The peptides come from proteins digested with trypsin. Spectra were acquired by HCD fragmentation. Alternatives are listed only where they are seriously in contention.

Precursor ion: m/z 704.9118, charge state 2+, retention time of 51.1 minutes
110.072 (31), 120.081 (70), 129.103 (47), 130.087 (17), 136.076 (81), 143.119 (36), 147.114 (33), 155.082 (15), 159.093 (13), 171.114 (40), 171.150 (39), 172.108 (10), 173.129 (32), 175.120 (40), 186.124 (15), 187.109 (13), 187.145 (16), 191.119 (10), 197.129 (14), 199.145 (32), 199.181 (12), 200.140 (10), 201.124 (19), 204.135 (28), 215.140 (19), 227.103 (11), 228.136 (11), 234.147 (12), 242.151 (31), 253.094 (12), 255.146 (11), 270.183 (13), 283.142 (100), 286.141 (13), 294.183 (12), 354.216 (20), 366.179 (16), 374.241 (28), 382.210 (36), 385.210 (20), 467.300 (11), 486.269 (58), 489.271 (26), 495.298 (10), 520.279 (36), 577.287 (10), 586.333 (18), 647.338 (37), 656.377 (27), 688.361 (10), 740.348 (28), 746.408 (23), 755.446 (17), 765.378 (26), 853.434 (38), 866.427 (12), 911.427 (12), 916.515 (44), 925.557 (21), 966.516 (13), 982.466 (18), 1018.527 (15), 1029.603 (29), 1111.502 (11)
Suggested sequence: VVADVGLVGLPNAGK, near certain, 99%
Modified residues: none
Peaks accounted for: 129.103 y1-18, 130.087 y1-17, 147.114 y1, 171.150 a2, 186.124 y2-18, 187.109 y2-17, 199.145 b2, 204.135 y2, 270.183 b3, 283.142 internal-PNA, 286.141 internal-VAD, 382.210 internal-GLPN, 385.210 b4, 486.269 y5, 656.377 y7, 755.446 y8, 925.557 y10